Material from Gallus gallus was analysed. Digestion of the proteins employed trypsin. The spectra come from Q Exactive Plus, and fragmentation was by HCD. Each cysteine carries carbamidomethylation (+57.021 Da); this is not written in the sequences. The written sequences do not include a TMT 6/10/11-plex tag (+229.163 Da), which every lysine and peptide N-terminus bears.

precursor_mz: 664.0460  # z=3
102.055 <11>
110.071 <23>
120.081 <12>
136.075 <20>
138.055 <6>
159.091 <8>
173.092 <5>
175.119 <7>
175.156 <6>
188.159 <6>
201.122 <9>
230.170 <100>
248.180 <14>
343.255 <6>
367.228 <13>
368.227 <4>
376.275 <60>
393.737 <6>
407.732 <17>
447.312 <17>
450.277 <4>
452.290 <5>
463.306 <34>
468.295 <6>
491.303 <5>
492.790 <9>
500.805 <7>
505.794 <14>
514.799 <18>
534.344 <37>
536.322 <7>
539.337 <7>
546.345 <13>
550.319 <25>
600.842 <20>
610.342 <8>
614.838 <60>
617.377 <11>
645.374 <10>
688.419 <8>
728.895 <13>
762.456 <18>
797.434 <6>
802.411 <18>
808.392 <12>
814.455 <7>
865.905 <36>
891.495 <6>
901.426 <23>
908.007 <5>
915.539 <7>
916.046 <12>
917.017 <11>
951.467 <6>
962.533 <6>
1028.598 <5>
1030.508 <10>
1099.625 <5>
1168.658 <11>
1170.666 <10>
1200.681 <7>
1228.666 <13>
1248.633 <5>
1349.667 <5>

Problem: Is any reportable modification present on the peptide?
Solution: No reportable modification.

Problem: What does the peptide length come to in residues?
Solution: Its length is 14 residues.

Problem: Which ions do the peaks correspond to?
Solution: {"376.275": "y1 +K", "447.312": "y2 +A", "534.344": "y3 +S", "762.456": "y5 +VE", "891.495": "y6 +E", "962.533": "y7 +A", "814.455": "b5", "407.732": "b5^2", "1028.598": "b7 +LT", "514.799": "b7^2", "1099.625": "b8 +A", "550.319": "b8^2", "1228.666": "b9 +E", "614.838": "b9^2", "728.895": "b11^2 +VE", "645.374": "y4-18", "797.434": "b5-17", "505.794": "b7-18^2", "1200.681": "a9", "102.055": "imm(E)", "230.170": "intact tag"}

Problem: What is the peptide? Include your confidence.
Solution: RLEGELTAEVESAK [firm]
Another precursor seems to contribute: VTGEADVEFATHEDAVAAM[Oxidation]SK [z=4] - y2 463.306, y3 610.342, b6 802.411, b10 1248.633, b11 1349.667